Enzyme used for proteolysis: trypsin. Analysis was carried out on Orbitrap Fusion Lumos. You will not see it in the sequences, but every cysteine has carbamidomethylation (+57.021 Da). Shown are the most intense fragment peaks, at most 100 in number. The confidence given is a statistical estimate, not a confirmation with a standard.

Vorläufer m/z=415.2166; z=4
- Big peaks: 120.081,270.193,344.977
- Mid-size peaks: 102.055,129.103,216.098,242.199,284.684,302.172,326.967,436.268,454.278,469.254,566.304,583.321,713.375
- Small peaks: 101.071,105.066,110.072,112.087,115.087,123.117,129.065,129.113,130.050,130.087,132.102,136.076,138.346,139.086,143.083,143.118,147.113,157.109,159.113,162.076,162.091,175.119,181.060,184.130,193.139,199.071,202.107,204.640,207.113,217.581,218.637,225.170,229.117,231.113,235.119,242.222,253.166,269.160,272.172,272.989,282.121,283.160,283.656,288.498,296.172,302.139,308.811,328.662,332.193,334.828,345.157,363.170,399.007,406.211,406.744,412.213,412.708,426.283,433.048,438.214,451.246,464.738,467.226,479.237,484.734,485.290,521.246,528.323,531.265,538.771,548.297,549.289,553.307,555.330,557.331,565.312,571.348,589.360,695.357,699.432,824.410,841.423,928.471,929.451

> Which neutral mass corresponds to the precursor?
Take the m/z, subtract 1.00728, multiply what remains by 4, and you get 1656.837 Da.

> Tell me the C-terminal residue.
Lysine (K).

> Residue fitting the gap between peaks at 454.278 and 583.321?
Subtraction gives 129.043, which matches the residue mass of glutamate (E) (129.043).

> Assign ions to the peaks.
147.113	y1 +K
332.193	y3 +GQ
469.254	y4 +H
566.304	y5 +P
283.656	y5 2+
713.375	y6 +F
841.423	y7 +Q
928.471	y8 +S
464.738	y8 2+
270.193	b2 +RL
454.278	b4 +PS
583.321	b5 +E
129.103	y1-H2O
130.087	y1-NH3
824.410	y7-NH3
412.708	y7-NH3 2+
253.166	b2-NH3
175.119	b3-H2O 2+
436.268	b4-H2O
218.637	b4-H2O 2+
565.312	b5-H2O
283.160	b5-H2O 2+
129.113	a1
242.199	a2
426.283	a4
555.330	a5
216.098	internal SQ
235.119	internal PH
345.157	internal FSQ-H2O
363.170	internal FSQ
101.071	Imm-Q
102.055	Imm-E
110.072	Imm-H
112.087	Imm-R-NH3
120.081	Imm-F

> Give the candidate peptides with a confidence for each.
RLPSEFSQFPHGQK
Confidence: secure

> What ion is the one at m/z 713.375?
m/z: 713.375 | Ion: y6 | Description: the last 6 residues (FPHGQK), charge 1+

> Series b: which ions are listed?
b2, b4 and b5.